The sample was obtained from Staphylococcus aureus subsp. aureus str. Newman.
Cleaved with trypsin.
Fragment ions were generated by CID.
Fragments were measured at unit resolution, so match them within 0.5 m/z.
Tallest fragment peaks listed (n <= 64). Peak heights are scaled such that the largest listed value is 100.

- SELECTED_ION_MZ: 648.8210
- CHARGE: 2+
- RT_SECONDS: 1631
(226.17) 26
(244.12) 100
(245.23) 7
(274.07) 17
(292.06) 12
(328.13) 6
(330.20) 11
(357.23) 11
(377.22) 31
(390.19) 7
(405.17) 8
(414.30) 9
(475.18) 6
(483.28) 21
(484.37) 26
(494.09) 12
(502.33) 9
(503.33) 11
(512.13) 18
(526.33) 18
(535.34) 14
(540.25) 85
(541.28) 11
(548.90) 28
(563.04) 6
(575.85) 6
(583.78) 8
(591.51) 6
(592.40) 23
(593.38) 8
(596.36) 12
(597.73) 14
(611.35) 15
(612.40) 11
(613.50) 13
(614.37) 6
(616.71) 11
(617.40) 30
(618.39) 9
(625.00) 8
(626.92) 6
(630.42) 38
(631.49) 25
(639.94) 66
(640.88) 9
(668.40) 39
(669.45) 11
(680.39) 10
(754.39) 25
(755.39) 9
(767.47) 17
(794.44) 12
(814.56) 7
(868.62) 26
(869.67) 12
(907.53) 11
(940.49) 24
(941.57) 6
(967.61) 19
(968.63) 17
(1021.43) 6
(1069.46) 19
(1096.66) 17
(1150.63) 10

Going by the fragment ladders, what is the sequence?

Precursor m/z 648.8210 at 2+ works out to 1295.627 Da neutral mass.

Reading from the C-terminal end, the y series starts at water plus a proton (19.018):
y ion 390.19: +371.17 = a stretch that the mass alone does not identify
y ion 503.33: +113.14 = L/I
y ion 617.40: +114.07 = N
y ion 754.39: +136.99 = H
y ion 940.49: +186.10 = W
y ion 1069.46: +128.97 = E
From the end of the y ladder to the whole peptide (MH+): 227.17 = perhaps A + R, or K/Q + V, or L/I + N (order unknown)

b ions read from the N-terminal end; the starting point is a proton (1.007):
b ion 357.23: +356.22 = a stretch that the mass alone does not identify
b ion 680.39: +323.16 = perhaps C(+57.02) + Y, or H + W (order unknown)
b ion 794.44: +114.05 = N
b ion 907.53: +113.09 = L/I
b ion 1021.43: +113.90 = N
b ion 1150.63: +129.20 = E
End of the b ladder to MH+ - H2O: 127.99 = K/Q

These singly charged ions give only part of the sequence: <gap 227.17>EWHNLNE(K/Q). L is written for L/I.

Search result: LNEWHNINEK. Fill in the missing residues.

LN weighs 227.127, for the gap of 227.17.
The whole peptide comes to 1295.626 Da, against 1295.627 measured.

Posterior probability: 0.99
Identified fragments: 390.19 = y3 +NEK; 503.33 = y4 +I; 617.40 = y5 +N; 754.39 = y6 +H; 940.49 = y7 +W; 1069.46 = y8 +E; 535.34 = y8++; 592.40 = y9++ +N; 357.23 = b3 +LNE; 680.39 = b5 +WH; 794.44 = b6 +N; 907.53 = b7 +I; 1021.43 = b8 +N; 1150.63 = b9 +E; 575.85 = b9++; 526.33 = b4-NH3; 639.94 = p-H2O++; 618.39 = y5 M+1; 755.39 = y6 M+1; 941.57 = y7 M+1